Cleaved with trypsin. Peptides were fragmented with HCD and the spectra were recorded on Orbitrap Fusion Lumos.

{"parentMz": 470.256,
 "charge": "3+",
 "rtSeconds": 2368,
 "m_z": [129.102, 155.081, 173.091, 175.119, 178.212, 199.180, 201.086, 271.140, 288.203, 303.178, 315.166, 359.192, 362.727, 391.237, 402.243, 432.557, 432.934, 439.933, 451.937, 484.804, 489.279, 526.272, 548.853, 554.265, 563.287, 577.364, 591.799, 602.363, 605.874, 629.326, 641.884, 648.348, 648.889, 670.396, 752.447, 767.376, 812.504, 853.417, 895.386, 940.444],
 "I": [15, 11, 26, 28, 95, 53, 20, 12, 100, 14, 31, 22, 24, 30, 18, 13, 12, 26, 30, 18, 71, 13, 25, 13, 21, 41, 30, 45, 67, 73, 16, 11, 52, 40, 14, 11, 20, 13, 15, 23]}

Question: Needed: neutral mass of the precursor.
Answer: Result 1407.746 Da; calc: (m/z − 1.00728) × 3.

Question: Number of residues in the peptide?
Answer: Residue count: 11.

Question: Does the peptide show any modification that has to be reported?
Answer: Yes. Mods: a diglycine remnant of ubiquitin on K3.

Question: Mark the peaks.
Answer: 175.12 is y1 +R, 288.20 is y2 +L, 629.33 is y5 +PED, 315.17 is y5++, 853.42 is y7 +SH, 940.44 is y8 +S, 591.80 is y9++ +K(+114.04), 648.35 is y10++ +L, 199.18 is a2, 554.27 is internal-K(+114.04)SSH

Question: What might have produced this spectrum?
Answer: LLK(+114.04)SSHPEDLR, probability 99%

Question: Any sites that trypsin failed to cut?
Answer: No missed sites.

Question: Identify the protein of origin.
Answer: ADP-ribosylation factor-binding protein GGA1 (GGA1, Q9UJY5), residues 181 to 191.